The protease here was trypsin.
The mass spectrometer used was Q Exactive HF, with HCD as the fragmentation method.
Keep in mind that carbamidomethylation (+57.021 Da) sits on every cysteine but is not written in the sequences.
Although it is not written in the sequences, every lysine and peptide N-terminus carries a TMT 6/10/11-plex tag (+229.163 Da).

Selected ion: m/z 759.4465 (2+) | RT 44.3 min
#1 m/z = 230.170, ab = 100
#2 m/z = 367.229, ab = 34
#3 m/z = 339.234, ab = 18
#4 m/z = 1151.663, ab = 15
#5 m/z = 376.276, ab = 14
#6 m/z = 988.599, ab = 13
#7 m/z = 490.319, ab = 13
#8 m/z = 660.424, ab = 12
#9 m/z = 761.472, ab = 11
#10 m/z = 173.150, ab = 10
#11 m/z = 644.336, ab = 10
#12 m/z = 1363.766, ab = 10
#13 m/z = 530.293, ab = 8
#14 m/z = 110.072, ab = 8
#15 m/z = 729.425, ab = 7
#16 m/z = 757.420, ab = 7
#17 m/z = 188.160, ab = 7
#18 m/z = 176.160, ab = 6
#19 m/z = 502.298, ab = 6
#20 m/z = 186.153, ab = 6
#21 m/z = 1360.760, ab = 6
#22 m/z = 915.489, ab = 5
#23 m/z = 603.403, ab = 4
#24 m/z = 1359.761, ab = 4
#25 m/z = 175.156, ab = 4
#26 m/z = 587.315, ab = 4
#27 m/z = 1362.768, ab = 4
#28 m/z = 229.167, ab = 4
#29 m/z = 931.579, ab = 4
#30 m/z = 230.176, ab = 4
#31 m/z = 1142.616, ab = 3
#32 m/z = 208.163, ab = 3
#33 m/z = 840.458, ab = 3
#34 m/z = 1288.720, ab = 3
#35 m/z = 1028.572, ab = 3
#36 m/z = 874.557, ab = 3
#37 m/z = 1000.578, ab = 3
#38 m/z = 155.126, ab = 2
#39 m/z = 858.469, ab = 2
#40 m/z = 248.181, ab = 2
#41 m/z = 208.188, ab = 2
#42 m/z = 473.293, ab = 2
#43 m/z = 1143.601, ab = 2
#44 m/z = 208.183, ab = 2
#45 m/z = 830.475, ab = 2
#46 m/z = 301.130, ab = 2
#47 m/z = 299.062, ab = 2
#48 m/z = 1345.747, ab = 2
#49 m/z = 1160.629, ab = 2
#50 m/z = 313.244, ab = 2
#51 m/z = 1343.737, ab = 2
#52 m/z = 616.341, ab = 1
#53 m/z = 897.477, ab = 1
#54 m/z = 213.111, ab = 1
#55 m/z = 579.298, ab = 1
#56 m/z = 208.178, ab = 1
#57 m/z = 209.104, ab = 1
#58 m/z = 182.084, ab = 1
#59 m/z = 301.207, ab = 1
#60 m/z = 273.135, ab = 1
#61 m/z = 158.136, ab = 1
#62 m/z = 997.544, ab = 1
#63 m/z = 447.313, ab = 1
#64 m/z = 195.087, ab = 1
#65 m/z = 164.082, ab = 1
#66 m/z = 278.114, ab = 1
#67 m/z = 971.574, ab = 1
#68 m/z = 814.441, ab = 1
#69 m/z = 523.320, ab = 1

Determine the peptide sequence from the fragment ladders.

The neutral mass of the precursor (m/z 759.4465, 2+) is 1516.878 Da.

y series (read from the C-terminus; start 19.018, water plus a proton):
y1 376.276: +357.258 = K(+229.16)
y2 490.319: +114.043 = N
y3 603.403: +113.084 = L/I
y4 660.424: +57.021 = G
y5 761.472: +101.048 = T
y6 874.557: +113.085 = L/I
y7 931.579: +57.022 = G
y8 988.599: +57.020 = G
y9 1151.663: +163.064 = Y
From: last y ion; to: whole peptide (MH+); difference: 366.22 = H with the terminal +229.16

b ions, from the N-terminus, starting at a proton (1.007):
b1 367.229: +366.222 = H with the terminal +229.16
b2 530.293: +163.064 = Y
b3 587.315: +57.022 = G
b4 644.336: +57.021 = G
b5 757.420: +113.084 = L/I
b6 858.469: +101.049 = T
b7 915.489: +57.020 = G
b8 1028.572: +113.083 = L/I
b9 1142.616: +114.044 = N
Interval from the last b ion to the full peptide (MH+ less H2O): 357.26 = K(+229.16)

HYGGLTGLNK, calculated mass 1516.877 Da, is the peptide that was matched. The mass differences alone cannot distinguish L from I.

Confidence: very strong, 99%
Labelled peaks:
m/z 110.072: Imm-H
m/z 230.170: tag ion
m/z 278.114: YGG internal
m/z 339.234: a1
m/z 367.229: b1
m/z 376.276: y1
m/z 473.293: y2-NH3
m/z 490.319: y2
m/z 502.298: a2
m/z 530.293: b2
m/z 587.315: b3
m/z 603.403: y3
m/z 616.341: a4
m/z 644.336: b4
m/z 660.424: y4
m/z 729.425: a5
m/z 757.420: b5
m/z 761.472: y5
m/z 830.475: a6
m/z 840.458: b6-H2O
m/z 858.469: b6
m/z 874.557: y6
m/z 897.477: b7-H2O
m/z 915.489: b7
m/z 931.579: y7
m/z 971.574: y8-NH3
m/z 988.599: y8
m/z 1000.578: a8
m/z 1028.572: b8
m/z 1142.616: b9
m/z 1151.663: y9